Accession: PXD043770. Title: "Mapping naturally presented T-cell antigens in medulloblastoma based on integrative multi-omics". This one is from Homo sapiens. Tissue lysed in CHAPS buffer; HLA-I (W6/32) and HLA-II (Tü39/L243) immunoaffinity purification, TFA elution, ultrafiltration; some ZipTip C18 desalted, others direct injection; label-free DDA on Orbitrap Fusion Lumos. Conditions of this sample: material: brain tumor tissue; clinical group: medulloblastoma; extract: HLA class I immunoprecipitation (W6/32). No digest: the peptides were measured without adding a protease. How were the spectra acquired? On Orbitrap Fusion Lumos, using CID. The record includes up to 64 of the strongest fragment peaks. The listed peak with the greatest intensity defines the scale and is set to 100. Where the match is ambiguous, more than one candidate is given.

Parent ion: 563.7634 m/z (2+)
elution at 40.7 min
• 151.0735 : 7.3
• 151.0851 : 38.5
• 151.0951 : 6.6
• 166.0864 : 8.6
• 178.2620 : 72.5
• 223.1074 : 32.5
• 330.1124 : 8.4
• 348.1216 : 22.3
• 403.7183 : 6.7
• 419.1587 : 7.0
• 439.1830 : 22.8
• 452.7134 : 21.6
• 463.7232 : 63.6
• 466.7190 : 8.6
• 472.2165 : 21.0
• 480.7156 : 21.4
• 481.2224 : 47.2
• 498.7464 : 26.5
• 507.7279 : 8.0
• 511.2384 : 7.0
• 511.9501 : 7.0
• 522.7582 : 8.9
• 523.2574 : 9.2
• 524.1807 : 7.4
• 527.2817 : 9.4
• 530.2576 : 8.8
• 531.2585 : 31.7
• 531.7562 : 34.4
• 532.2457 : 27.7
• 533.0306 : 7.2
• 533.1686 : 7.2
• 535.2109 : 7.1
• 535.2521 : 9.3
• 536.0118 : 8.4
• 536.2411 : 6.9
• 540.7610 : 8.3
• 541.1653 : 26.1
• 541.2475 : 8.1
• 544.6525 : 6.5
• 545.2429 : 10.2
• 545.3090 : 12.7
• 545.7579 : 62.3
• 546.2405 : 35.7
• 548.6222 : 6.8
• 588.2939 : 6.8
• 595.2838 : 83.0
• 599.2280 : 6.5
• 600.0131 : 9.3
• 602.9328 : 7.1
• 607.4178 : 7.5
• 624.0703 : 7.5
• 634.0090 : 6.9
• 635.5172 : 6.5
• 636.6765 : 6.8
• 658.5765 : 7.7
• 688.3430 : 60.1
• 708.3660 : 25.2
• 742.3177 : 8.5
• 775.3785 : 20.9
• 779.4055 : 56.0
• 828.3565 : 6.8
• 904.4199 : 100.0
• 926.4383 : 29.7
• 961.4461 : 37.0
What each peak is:
| m/z | ion |
|---|---|
| 166.0864 | y1 |
| 223.1074 | y2 |
| 439.1830 | y4 |
| 595.2838 | y5 |
| 708.3660 | y6 |
| 779.4055 | y7 |
| 926.4383 | y8 |
| 463.7232 | y8^2+ |
| 348.1216 | b3 |
| 419.1587 | b4 |
| 532.2457 | b5 |
| 688.3430 | b6 |
| 775.3785 | b7 |
| 904.4199 | b8 |
| 452.7134 | b8^2+ |
| 961.4461 | b9 |
| 481.2224 | b9^2+ |
| 330.1124 | b3-H2O |
| 472.2165 | b9-H2O^2+ |
Leading candidate: AEM[Oxidation]ALRSEGF 99%
Molecular formula: C47H75N13O17S
Calculated mass: 1125.5125 Da
Error: -0.2 ppm
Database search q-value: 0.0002
From protein: BTB/POZ domain-containing protein 6 (BTBD6, Q96KE9)
Observed mass: 1125.512 Da
Residues the ladder does not order: A1-E2